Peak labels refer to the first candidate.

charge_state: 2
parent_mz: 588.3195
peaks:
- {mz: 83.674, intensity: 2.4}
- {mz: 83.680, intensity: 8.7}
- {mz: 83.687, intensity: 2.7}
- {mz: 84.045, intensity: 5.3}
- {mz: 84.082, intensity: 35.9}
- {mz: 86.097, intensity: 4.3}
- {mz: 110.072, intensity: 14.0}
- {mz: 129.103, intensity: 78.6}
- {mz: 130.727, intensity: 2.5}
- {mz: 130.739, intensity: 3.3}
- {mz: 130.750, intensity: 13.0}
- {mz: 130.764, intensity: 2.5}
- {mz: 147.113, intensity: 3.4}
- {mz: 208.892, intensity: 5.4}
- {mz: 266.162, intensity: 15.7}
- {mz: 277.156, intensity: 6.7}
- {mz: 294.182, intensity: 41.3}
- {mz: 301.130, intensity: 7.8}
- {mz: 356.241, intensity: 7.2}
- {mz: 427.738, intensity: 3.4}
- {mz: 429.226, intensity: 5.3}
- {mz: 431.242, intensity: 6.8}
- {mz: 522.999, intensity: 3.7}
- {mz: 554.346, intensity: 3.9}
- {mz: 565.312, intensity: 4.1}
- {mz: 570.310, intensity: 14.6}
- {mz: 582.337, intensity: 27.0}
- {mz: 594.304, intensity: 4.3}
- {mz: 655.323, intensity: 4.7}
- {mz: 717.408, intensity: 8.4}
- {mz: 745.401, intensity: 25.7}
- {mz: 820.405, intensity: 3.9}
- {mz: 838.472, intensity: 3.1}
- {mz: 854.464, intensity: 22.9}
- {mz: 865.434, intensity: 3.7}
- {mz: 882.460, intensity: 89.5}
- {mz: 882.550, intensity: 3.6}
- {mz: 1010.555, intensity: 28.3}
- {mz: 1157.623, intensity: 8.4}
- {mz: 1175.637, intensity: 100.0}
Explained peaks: [(294.18, "y2 +KF"), (431.24, "y3 +H"), (594.30, "y4 +Y"), (820.41, "y6 +PE"), (356.24, "b3 +RAK"), (582.34, "b5 +PE"), (745.40, "b6 +Y"), (882.46, "b7 +H"), (1010.56, "b8 +K"), (277.16, "y2-NH3"), (565.31, "b5-NH3"), (865.43, "b7-NH3"), (554.35, "a5"), (717.41, "a6"), (854.46, "a7"), (1175.64, "p"), (266.16, "HK internal"), (301.13, "YH internal"), (429.23, "YHK internal"), (655.32, "PEYHK internal"), (84.05, "imm. E-H2O"), (84.08, "imm. K-NH3"), (110.07, "imm. H")]
Peptide candidates:
#1 RAKPEYHKF: 99%
Precursor error: -0.2 ppm
Taxon: Homo sapiens
Order taken from the database: R1-K3, P4-E5

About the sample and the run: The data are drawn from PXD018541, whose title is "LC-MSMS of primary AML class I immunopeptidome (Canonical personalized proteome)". The sample was taken from Homo sapiens. The sample: material: leukemic blasts; clinical group: acute myeloid leukemia; extract: MHC class I peptides. Digestion protocol: none (no protease). Spectra from Q Exactive HF.